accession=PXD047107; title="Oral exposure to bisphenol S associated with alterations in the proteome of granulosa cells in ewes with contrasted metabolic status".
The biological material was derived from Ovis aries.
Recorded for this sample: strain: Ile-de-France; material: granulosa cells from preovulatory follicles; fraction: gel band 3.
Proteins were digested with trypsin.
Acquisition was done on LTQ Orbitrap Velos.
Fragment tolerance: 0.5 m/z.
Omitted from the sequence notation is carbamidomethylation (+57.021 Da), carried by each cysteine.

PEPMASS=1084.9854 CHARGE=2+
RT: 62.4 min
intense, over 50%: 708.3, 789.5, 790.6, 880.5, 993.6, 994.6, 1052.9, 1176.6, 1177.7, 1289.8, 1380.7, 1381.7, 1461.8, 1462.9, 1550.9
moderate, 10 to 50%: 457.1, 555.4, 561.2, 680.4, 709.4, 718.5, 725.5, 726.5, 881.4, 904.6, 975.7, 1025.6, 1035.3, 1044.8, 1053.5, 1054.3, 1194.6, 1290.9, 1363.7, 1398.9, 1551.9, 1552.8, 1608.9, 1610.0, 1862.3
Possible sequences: {"FFEHFGDLSNADAVM[Oxidation]NNPK": 0.99}
PTMs: oxidation on M15 | Formula: C96H137N25O31S | Bonds covered: 9 of 18 | Precursor neutral mass: 2167.956 Da | Residues the ladder does not order: F1-H4, G6-D7, S9-N10, M15-K19
Peak assignments: 880.5 is b7 | 708.3 is b5 | 1461.8 is y14 | 1176.6 is y11 | 1380.7 is b12 | 993.6 is b8 | 789.5 is y7 | 1381.7 is b12 M+1 | 1289.8 is y12 | 1177.7 is y11 M+1 | 1462.9 is y14 M+1 | 1550.9 is b14 | 994.6 is b8 M+1 | 1290.9 is y12 M+1 | 709.4 is b5 M+1 | 975.7 is y9 | 561.2 is b4 | 1551.9 is b14 M+1 | 726.5 is b13 2+ | 881.4 is b7 M+1 | 904.6 is y8 | 1608.9 is y15 | 680.4 is a5 | 718.5 is y6 | 1194.6 is b10 | 1363.7 is b12-NH3